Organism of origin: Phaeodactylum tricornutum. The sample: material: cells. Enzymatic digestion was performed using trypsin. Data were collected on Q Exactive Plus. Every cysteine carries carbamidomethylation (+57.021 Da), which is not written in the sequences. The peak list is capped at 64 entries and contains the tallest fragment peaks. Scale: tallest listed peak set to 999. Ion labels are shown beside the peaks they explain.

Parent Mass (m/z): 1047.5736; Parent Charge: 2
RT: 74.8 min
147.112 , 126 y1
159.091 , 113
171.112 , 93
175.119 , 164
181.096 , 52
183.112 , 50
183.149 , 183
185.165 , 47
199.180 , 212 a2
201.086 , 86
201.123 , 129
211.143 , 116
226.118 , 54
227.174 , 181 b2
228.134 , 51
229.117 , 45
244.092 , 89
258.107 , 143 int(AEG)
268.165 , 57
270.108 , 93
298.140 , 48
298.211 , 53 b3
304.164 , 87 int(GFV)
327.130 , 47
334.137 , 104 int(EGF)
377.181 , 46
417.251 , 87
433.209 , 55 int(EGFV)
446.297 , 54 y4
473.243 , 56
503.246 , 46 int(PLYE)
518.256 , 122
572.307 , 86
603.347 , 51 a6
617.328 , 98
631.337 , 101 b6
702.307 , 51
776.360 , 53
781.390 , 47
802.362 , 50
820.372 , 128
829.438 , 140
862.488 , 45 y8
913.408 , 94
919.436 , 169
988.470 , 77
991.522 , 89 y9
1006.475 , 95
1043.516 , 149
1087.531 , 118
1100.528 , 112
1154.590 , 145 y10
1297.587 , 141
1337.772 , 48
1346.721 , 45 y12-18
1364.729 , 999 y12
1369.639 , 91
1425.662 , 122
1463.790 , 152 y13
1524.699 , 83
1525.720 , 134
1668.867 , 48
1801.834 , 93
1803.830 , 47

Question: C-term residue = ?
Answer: That is lysine (K).

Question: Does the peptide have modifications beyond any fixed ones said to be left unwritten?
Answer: No reportable modification.

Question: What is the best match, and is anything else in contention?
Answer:
#1 LLAEGFVPLYETSEVSVLK (0.99)

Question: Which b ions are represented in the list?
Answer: b2, b3 and b6.

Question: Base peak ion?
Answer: m/z 1364.729 is y12: the last 12 residues (PLYETSEVSVLK), charge 1+.

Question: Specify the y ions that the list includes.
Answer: y1, y4, y8, y9, y10, y12 and y13.

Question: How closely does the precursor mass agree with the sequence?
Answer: The calculated m/z is 1047.5721, so the error is +1.4 ppm.